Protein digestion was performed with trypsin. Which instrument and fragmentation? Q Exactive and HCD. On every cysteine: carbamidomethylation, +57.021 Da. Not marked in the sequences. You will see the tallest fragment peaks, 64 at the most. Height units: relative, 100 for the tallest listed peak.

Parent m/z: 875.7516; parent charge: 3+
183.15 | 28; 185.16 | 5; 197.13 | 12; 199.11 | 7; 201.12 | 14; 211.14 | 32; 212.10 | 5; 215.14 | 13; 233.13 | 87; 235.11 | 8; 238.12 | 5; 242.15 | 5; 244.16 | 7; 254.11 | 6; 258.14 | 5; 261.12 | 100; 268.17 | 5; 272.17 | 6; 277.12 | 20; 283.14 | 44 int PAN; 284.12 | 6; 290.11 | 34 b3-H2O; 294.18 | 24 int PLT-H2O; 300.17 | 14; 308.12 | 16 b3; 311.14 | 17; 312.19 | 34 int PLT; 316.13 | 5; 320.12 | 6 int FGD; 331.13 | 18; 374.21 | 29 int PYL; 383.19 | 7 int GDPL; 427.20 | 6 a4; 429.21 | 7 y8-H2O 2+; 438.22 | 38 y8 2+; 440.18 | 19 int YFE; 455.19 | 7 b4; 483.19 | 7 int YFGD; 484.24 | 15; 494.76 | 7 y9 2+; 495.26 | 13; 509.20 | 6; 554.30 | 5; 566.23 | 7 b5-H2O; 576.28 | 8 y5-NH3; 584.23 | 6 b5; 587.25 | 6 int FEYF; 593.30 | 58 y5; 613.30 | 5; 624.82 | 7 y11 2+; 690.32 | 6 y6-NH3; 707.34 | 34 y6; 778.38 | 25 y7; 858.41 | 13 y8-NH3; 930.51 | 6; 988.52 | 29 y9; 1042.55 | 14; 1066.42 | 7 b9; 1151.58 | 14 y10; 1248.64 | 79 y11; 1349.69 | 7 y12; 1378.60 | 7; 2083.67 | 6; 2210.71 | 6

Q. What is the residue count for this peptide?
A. It has 23 residues.

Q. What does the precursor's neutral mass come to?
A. 2624.233 Da, obtained as 3 × (m/z − 1.00728).

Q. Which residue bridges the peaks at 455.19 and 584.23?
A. With a residue mass of 129.04, glutamate (E) matches the gap of 129.04.

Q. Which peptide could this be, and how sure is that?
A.
- GSYFEYFGDPLTPYLPANPSSFR [firm]

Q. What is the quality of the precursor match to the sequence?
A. Calculation gives m/z 875.7481, hence an error of +4.0 ppm.

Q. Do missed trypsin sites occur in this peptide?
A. Missed sites: 0.